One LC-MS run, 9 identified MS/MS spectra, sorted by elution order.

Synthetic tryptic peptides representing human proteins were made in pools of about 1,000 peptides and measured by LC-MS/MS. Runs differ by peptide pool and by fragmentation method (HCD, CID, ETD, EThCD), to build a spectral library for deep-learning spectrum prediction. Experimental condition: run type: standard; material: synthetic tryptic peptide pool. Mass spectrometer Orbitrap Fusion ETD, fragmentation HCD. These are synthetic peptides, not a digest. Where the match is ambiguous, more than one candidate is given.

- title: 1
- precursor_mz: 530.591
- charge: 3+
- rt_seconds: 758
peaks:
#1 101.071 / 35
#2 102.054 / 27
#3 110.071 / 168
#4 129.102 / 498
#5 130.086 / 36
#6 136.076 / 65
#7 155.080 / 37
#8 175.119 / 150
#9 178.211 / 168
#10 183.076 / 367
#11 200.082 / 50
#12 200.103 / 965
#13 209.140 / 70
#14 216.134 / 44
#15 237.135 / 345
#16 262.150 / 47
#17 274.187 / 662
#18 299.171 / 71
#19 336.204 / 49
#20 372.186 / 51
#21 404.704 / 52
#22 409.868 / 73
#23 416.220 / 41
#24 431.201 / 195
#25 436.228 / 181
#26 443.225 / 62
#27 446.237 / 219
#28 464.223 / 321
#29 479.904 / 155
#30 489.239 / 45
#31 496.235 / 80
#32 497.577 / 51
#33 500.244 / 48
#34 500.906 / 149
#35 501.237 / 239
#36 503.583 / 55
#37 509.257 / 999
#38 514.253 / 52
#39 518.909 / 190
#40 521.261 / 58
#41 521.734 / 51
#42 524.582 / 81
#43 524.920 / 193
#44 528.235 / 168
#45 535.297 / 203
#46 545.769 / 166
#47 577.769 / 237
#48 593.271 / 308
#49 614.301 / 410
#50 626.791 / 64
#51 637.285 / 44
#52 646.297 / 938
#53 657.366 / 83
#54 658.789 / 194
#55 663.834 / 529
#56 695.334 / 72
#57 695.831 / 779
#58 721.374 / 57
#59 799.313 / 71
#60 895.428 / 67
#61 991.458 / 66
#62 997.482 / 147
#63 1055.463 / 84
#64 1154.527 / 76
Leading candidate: AQVHVC(cam)SSKM(ox)GDVR - very high
Theoretical neutral mass: 1588.7450 Da
Cleavages seen: 11 of 13
Peak identities: {"imm(Q)": 101.071, "imm(H)": 110.071, "y(1)": 175.119, "b(2)-NH3": 183.076, "b(2)": 200.103, "internal-VH-CO": 209.140, "internal-SK": 216.134, "internal-VH": 237.135, "y(2)": 274.187, "b(3)": 299.171, "internal-VHV": 336.204, "y(3)-NH3": 372.186, "y(7)++": 404.704, "y(11)+++": 431.201, "b(4)": 436.228, "y(4)": 446.237, "y(12)+++": 464.223, "y(9)-CH4SO++": 496.235, "precursor-CH4SO+++": 509.257, "precursor-H2O+++": 524.582, "precursor-NH3+++": 524.920, "y(9)++": 528.235, "b(5)": 535.297, "y(10)-CH4SO++": 545.769, "y(10)++": 577.769, "y(5)": 593.271, "y(11)-CH4SO++": 614.301, "y(11)-H2O++": 637.285, "y(11)++": 646.297, "y(6)-CH4SO": 657.366, "b(12)++": 658.789, "y(12)-CH4SO++": 663.834, "b(6)": 695.334, "y(12)++": 695.831, "y(6)": 721.374, "y(8)": 895.428, "y(9)-CH4SO": 991.458, "b(9)": 997.482, "y(9)": 1055.463, "y(10)": 1154.527}

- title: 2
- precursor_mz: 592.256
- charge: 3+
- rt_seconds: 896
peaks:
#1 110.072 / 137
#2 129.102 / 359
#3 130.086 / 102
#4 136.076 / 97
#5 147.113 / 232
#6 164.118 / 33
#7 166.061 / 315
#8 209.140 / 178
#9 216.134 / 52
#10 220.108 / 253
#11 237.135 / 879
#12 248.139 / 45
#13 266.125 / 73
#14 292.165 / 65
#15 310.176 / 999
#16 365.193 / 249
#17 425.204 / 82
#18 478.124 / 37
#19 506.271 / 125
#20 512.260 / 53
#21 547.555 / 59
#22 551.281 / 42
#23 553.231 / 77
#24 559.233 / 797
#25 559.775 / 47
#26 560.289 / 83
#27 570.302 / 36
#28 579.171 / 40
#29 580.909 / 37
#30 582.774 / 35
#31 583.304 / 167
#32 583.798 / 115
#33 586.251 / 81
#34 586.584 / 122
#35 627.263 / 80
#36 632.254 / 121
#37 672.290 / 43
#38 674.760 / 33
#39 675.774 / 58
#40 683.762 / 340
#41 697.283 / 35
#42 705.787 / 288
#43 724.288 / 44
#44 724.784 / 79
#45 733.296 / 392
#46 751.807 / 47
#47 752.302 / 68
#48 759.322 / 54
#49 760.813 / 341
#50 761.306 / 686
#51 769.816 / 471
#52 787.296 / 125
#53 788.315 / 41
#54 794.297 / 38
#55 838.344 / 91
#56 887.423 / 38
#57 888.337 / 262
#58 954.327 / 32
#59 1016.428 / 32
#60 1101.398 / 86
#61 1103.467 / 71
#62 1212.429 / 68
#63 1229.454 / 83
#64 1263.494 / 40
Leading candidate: VHQFC(cam)SKTC(cam)SDDYK - very high
Theoretical neutral mass: 1773.7451 Da
Cleavages seen: 12 of 13
Peak identities: {"imm(H)": 110.072, "y(1)-H2O": 129.102, "y(1)-NH3": 130.086, "imm(Y)": 136.076, "y(1)": 147.113, "a(2)": 209.140, "internal-SK": 216.134, "b(2)": 237.135, "internal-HQ": 266.125, "y(2)-H2O": 292.165, "y(2)": 310.176, "b(3)": 365.193, "y(3)": 425.204, "internal-C(cam)SDD": 478.124, "b(4)": 512.260, "y(13)+++": 559.233, "precursor-H2O+++": 586.251, "precursor-NH3+++": 586.584, "y(5)": 627.263, "y(10)++": 632.254, "b(5)": 672.290, "b(11)++": 675.774, "y(11)-NH3++": 697.283, "y(11)++": 705.787, "b(12)-H2O++": 724.288, "b(12)-NH3++": 724.784, "b(12)++": 733.296, "b(6)": 759.322, "y(12)-H2O++": 760.813, "y(12)-NH3++": 761.306, "y(12)++": 769.816, "y(6)": 787.296, "y(13)++": 838.344, "b(7)": 887.423, "y(7)": 888.337, "y(8)": 1016.428, "y(9)": 1103.467, "y(10)": 1263.494}

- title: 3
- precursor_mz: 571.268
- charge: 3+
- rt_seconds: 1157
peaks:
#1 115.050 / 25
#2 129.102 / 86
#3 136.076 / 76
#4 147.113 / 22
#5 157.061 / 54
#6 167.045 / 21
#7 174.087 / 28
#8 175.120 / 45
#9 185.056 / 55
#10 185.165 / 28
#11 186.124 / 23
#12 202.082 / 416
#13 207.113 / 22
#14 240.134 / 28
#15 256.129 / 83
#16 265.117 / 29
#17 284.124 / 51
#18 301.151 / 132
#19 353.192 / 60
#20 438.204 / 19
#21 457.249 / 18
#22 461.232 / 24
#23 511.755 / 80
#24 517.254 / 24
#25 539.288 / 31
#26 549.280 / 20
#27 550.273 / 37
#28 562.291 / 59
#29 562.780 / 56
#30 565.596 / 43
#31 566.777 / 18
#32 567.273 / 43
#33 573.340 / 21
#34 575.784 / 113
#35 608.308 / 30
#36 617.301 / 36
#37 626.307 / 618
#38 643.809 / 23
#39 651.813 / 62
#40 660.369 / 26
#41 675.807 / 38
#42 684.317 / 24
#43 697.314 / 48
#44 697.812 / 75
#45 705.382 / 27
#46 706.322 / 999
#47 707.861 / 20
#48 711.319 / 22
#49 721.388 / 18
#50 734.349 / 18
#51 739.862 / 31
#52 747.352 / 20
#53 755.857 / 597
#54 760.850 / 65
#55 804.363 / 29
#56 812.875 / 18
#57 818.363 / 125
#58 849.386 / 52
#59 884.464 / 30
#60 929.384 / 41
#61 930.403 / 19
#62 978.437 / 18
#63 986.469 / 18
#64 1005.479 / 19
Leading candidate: SNVC(cam)TQTTDRSTWR - very high
Theoretical neutral mass: 1710.7744 Da
Cleavages seen: 10 of 13
Peak identities: {"a(2)": 174.087, "y(1)": 175.120, "b(2)-NH3": 185.056, "b(2)": 202.082, "b(3)-NH3": 284.124, "b(3)": 301.151, "y(5)++": 353.192, "y(7)++": 461.232, "y(8)++": 511.755, "y(4)": 549.280, "precursor-NH3+++": 565.596, "y(9)-H2O++": 566.777, "y(9)-NH3++": 567.273, "y(9)++": 575.784, "y(10)-H2O++": 617.301, "y(10)++": 626.307, "y(11)-H2O++": 697.314, "y(11)-NH3++": 697.812, "y(5)": 705.382, "y(11)++": 706.322, "y(12)-NH3++": 747.352, "y(12)++": 755.857, "y(13)-NH3++": 804.363, "y(13)++": 812.875, "y(8)-NH3": 1005.479}

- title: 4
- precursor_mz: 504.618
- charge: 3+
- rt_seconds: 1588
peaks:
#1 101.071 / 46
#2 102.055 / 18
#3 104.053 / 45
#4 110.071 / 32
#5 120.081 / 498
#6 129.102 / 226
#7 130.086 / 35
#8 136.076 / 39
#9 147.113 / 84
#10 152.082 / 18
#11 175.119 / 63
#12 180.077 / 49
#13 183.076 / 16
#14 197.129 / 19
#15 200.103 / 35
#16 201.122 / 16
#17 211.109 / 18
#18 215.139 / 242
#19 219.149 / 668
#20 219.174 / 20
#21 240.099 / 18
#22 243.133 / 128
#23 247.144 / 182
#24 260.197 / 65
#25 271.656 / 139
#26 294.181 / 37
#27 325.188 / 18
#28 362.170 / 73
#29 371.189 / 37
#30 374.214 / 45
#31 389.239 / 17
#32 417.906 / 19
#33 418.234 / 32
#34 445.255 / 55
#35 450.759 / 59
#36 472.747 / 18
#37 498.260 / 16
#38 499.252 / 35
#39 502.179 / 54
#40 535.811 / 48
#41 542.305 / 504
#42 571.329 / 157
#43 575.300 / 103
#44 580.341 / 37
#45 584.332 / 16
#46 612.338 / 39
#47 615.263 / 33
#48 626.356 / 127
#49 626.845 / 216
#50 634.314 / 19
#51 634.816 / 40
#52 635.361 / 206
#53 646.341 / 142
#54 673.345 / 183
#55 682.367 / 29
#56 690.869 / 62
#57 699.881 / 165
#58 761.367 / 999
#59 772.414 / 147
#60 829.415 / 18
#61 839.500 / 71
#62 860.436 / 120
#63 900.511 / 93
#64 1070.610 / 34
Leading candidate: LEQAGIKVMPAAQR - very high
Theoretical neutral mass: 1510.8290 Da
Cleavages seen: 12 of 13
Peak identities: {"imm(Q)": 101.071, "imm(E)": 102.055, "imm(M)": 104.053, "y(1)": 175.119, "internal-QA": 200.103, "a(2)": 215.139, "b(2)": 243.133, "y(5)++": 271.656, "b(3)": 371.189, "y(3)": 374.214, "y(4)": 445.255, "y(8)++": 450.759, "b(5)": 499.252, "y(10)++": 535.811, "y(5)": 542.305, "y(11)++": 571.329, "a(6)": 584.332, "b(6)": 612.338, "y(12)-NH3++": 626.845, "y(12)++": 635.361, "y(6)": 673.345, "y(13)-H2O++": 690.869, "y(13)++": 699.881, "y(7)": 772.414, "b(8)": 839.500, "y(8)": 900.511, "y(10)": 1070.610}

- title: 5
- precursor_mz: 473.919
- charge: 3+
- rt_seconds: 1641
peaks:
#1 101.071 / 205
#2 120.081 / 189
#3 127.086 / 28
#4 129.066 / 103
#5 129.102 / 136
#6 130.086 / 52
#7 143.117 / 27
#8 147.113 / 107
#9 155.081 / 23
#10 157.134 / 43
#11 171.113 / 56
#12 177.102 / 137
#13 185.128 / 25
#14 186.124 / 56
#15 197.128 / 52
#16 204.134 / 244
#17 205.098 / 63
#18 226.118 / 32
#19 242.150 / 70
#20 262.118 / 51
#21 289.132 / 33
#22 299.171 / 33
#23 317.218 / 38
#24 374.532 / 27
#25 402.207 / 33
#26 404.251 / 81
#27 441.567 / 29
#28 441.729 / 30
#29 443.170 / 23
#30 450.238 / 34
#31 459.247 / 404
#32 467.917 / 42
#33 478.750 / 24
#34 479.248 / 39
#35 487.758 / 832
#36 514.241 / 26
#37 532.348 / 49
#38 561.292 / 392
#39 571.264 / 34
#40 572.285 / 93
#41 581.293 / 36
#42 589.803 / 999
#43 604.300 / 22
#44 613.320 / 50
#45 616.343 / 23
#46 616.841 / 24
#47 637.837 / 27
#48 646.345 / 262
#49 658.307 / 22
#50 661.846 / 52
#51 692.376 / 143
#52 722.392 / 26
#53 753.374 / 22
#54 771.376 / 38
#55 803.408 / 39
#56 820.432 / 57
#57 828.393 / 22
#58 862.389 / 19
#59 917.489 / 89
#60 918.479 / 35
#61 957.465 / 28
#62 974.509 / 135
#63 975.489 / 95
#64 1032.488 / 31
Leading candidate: GALGFGPQC(cam)KSIGK - very high
Theoretical neutral mass: 1418.7340 Da
Cleavages seen: 12 of 13
Peak identities: {"a(2)": 101.071, "imm(F)": 120.081, "internal-GP-CO": 127.086, "b(2)": 129.066, "y(1)-H2O": 129.102, "y(1)-NH3": 130.086, "internal-LG-CO": 143.117, "y(1)": 147.113, "internal-GP": 155.081, "internal-AL-CO": 157.134, "internal-LG": 171.113, "internal-GF-CO": 177.102, "internal-AL": 185.128, "y(2)-H2O": 186.124, "y(2)": 204.134, "internal-GF": 205.098, "internal-PQ": 226.118, "b(3)": 242.150, "internal-GFG": 262.118, "internal-C(cam)K": 289.132, "b(4)": 299.171, "y(3)": 317.218, "y(7)-NH3++": 402.207, "y(4)": 404.251, "internal-GPQC(cam)": 443.170, "y(8)-H2O++": 450.238, "y(8)++": 459.247, "precursor-H2O+++": 467.917, "y(9)-H2O++": 478.750, "y(9)-NH3++": 479.248, "y(9)++": 487.758, "internal-PQC(cam)K": 514.241, "y(5)": 532.348, "y(10)++": 561.292, "y(11)-NH3++": 581.293, "y(11)++": 589.803, "y(12)-NH3++": 637.837, "y(12)++": 646.345, "y(6)": 692.376, "y(7)-NH3": 803.408, "y(7)": 820.432, "y(8)": 917.489, "y(8) 13C": 918.479, "y(9)": 974.509}

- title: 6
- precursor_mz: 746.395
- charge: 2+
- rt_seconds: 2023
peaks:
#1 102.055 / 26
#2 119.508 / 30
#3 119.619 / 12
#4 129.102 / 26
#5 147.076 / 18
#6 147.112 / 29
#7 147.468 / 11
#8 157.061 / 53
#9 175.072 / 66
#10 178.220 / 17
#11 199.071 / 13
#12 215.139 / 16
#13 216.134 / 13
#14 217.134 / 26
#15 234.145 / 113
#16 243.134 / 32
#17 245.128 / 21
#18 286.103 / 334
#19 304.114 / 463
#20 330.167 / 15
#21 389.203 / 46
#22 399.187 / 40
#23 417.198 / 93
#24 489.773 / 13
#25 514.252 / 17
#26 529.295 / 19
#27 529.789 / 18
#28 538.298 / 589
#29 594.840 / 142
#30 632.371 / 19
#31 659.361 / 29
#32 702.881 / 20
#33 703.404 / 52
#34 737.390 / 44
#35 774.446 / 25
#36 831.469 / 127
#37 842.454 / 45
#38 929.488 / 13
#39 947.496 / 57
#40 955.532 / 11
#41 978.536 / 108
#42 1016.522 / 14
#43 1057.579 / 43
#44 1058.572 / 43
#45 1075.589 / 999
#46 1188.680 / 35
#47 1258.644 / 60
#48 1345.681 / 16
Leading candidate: SSELPFGAARLESK - very high
Theoretical neutral mass: 1490.7729 Da
Cleavages seen: 12 of 13
Peak identities: {"imm(E)": 102.055, "y(1)-H2O": 129.102, "a(2)": 147.076, "y(1)": 147.112, "b(2)-H2O": 157.061, "b(2)": 175.072, "internal-EL-CO": 215.139, "y(2)-H2O": 216.134, "internal-PF-CO": 217.134, "y(2)": 234.145, "internal-EL": 243.134, "internal-PF": 245.128, "b(3)-H2O": 286.103, "b(3)": 304.114, "internal-SEL": 330.167, "a(4)": 389.203, "b(4)-H2O": 399.187, "b(4)": 417.198, "y(9)++": 489.773, "b(5)": 514.252, "y(10)-H2O++": 529.295, "y(10)-NH3++": 529.789, "y(10)++": 538.298, "y(11)++": 594.840, "y(5)": 632.371, "y(12)++": 659.361, "y(13)++": 702.881, "y(6)": 703.404, "precursor-H2O++": 737.390, "y(7)": 774.446, "y(8)": 831.469, "y(9)": 978.536, "b(10)": 1016.522, "y(10)-H2O": 1057.579, "y(10)-NH3": 1058.572, "y(10)": 1075.589, "y(11)": 1188.680, "b(12)": 1258.644, "b(13)": 1345.681}

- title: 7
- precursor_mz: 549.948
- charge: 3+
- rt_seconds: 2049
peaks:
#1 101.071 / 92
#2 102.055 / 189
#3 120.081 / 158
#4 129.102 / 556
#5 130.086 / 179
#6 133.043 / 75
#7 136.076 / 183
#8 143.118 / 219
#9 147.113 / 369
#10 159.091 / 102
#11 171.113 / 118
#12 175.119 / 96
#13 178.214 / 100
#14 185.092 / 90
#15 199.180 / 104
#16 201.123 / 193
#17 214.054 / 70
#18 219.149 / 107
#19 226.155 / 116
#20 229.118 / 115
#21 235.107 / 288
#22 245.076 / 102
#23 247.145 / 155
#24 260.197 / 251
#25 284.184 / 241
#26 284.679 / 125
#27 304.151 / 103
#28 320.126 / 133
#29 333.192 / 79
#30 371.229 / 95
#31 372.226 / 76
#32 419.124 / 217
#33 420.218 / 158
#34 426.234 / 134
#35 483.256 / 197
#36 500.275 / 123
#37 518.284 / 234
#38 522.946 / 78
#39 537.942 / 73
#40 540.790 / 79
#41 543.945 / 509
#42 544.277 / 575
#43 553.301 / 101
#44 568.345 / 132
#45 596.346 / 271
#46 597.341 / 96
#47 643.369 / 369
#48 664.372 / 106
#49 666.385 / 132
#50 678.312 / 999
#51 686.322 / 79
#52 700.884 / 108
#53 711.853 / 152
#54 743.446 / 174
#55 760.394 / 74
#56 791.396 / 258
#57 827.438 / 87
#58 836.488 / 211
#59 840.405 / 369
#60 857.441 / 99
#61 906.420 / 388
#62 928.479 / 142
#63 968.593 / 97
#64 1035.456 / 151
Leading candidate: QSKVGIEDIC(cam)EEIK - very high
Theoretical neutral mass: 1646.8185 Da
Cleavages seen: 9 of 13
Peak identities: {"a(1)": 101.071, "imm(E)": 102.055, "y(1)-H2O": 129.102, "y(1)-NH3": 130.086, "imm(C(cam))": 133.043, "internal-GI-CO": 143.118, "y(1)": 147.113, "internal-GI": 171.113, "internal-DI-CO": 201.123, "internal-DI": 229.118, "internal-ED": 245.076, "y(2)": 260.197, "y(3)-H2O": 371.229, "internal-SKVG": 372.226, "internal-C(cam)EE": 419.124, "b(8)-H2O++": 420.218, "b(4)-NH3": 426.234, "b(5)-NH3": 483.256, "b(5)": 500.275, "y(4)": 518.284, "precursor-H2O+++": 543.945, "precursor-NH3+++": 544.277, "b(6)-NH3": 596.346, "b(6)-NH3 13C": 597.341, "y(5)": 678.312, "b(12)-NH3++": 686.322, "y(13)++": 760.394, "y(6)": 791.396, "b(8)-NH3": 840.405, "b(8)": 857.441, "y(7)": 906.420, "y(8)": 1035.456}

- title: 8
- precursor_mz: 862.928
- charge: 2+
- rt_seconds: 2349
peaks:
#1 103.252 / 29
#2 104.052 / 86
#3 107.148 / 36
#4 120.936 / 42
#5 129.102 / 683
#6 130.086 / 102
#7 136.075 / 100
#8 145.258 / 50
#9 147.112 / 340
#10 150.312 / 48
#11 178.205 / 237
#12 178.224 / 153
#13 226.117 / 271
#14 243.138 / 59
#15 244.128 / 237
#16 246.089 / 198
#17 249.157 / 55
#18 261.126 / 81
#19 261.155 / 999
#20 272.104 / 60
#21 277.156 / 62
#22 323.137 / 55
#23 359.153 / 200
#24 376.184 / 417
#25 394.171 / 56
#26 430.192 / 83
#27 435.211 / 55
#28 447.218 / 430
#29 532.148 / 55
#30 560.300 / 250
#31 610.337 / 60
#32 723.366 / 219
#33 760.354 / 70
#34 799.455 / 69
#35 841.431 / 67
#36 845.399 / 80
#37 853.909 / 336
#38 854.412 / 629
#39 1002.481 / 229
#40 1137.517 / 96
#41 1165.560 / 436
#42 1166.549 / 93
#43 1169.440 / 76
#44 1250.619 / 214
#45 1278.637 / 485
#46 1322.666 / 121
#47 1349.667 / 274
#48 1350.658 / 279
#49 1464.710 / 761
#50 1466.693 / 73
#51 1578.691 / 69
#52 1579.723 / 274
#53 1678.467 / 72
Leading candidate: MNMNLRELYLADNK - very high
Theoretical neutral mass: 1723.8386 Da
Cleavages seen: 8 of 13
Peak identities: {"imm(M)": 104.052, "y(1)-H2O": 129.102, "y(1)-NH3": 130.086, "imm(Y)": 136.075, "y(1)": 147.112, "y(2)-NH3": 244.128, "b(2)": 246.089, "internal-LY-CO": 249.157, "y(2)": 261.155, "internal-LY": 277.156, "y(3)-NH3": 359.153, "y(3)": 376.184, "y(4)-NH3": 430.192, "y(4)": 447.218, "y(5)": 560.300, "y(6)": 723.366, "b(6)": 760.354, "precursor-H2O++": 853.909, "precursor-NH3++": 854.412, "b(8)": 1002.481, "b(9)": 1165.560, "b(9) 13C": 1166.549, "a(10)": 1250.619, "b(10)": 1278.637, "b(11)": 1349.667, "b(11) 13C": 1350.658, "b(12)": 1464.710}

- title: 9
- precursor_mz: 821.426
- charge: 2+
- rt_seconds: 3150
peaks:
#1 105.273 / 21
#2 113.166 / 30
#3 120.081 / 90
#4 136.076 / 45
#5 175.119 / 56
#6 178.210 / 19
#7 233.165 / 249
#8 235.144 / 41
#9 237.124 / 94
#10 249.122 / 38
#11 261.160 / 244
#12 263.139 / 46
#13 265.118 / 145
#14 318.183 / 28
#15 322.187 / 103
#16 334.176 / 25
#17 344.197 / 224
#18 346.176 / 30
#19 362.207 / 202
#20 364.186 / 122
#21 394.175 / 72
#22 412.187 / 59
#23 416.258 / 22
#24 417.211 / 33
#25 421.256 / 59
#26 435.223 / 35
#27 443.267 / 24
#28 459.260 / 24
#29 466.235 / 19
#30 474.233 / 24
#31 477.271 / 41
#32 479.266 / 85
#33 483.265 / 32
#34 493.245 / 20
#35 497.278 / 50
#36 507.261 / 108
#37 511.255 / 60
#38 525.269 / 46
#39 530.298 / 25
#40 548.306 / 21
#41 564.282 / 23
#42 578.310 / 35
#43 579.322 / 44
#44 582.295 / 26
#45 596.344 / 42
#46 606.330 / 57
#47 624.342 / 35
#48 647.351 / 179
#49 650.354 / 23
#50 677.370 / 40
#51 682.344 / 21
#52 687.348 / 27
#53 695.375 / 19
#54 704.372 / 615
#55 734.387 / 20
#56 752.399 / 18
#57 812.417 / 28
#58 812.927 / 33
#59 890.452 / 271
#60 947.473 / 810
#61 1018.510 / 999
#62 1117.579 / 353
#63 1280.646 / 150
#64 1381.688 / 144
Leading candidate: LFTYVAGWGPEVFR - very high
Theoretical neutral mass: 1640.8351 Da
Cleavages seen: 11 of 13
Peak identities: {"imm(F)": 120.081, "imm(Y)": 136.076, "y(1)": 175.119, "a(2)": 233.165, "internal-YV-CO": 235.144, "internal-TY-CO": 237.124, "internal-FT": 249.122, "b(2)": 261.160, "internal-YV": 263.139, "internal-TY": 265.118, "y(2)": 322.187, "internal-YVA": 334.176, "b(3)-H2O": 344.197, "internal-TYV-H2O": 346.176, "b(3)": 362.207, "internal-TYV": 364.186, "internal-FTY-H2O": 394.175, "internal-FTY": 412.187, "y(3)": 421.256, "internal-TYVA": 435.223, "a(4)": 497.278, "b(4)-H2O": 507.261, "internal-FTYV": 511.255, "b(4)": 525.269, "a(5)": 596.344, "b(5)-H2O": 606.330, "b(5)": 624.342, "y(5)": 647.351, "b(6)-H2O": 677.370, "y(12)-H2O++": 682.344, "y(6)-NH3": 687.348, "b(6)": 695.375, "y(6)": 704.372, "b(7)-H2O": 734.387, "b(7)": 752.399, "precursor-H2O++": 812.417, "precursor-H2O++ 13C": 812.927, "y(7)": 890.452, "y(8)": 947.473, "y(9)": 1018.510, "y(10)": 1117.579, "y(11)": 1280.646, "y(12)": 1381.688}